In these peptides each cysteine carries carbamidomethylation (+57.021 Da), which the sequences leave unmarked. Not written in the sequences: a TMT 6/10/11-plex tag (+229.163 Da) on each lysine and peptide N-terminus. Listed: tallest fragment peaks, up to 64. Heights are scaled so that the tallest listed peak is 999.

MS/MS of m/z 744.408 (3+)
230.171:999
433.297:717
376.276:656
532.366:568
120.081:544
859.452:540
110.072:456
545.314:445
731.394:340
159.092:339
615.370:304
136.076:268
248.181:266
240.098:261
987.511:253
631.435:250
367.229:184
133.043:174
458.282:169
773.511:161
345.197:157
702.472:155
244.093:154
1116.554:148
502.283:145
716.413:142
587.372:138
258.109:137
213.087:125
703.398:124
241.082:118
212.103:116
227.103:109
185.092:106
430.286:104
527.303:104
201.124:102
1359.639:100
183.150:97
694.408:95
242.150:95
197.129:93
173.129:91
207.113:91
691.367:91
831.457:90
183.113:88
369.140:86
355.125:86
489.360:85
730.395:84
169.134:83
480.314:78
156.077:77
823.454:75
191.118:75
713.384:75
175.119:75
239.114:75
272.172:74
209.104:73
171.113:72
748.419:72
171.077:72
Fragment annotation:
- 376.276: y1 +K
- 433.297: y2 +G
- 532.366: y3 +V
- 631.435: y4 +V
- 702.472: y5 +A
- 773.511: y6 +A
- 345.197: b1 +N(deam)
- 458.282: b2 +L
- 545.314: b3 +S
- 731.394: b4 +W
- 859.452: b5 +Q
- 987.511: b6 +Q
- 1116.554: b7 +E
- 1359.639: b9 +QD
- 527.303: b3-H2O
- 713.384: b4-H2O
- 430.286: a2
- 703.398: a4
- 831.457: a5
- 171.113: int. VA
- 173.129: int. LS-CO
- 183.113: int. LS-H2O
- 201.124: int. LS
- 240.098: int. QE-H2O
- 242.150: int. VAA
- 244.093: int. QD
- 258.109: int. QE
- 159.092: imm. W
- 230.171: tag ion
Likeliest peptide: N(deam)LSWQQEQDVAAVVGK 0.99
Modified residues: deamidation on N1; Theoretical neutral mass: 2230.1999 Da; Intensity explained: 61%; Source protein: Transport and Golgi organization protein 1 homolog (Mia3, Q8BI84); Protein's organism: Mus musculus; Residues whose order the peaks leave open: Q8-D9

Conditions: The origin of the sample is Mus musculus. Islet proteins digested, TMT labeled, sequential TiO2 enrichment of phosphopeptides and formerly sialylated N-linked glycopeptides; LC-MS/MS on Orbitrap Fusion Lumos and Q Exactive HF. Recorded for this sample: strain: C57BL/6J; material: pancreatic islets.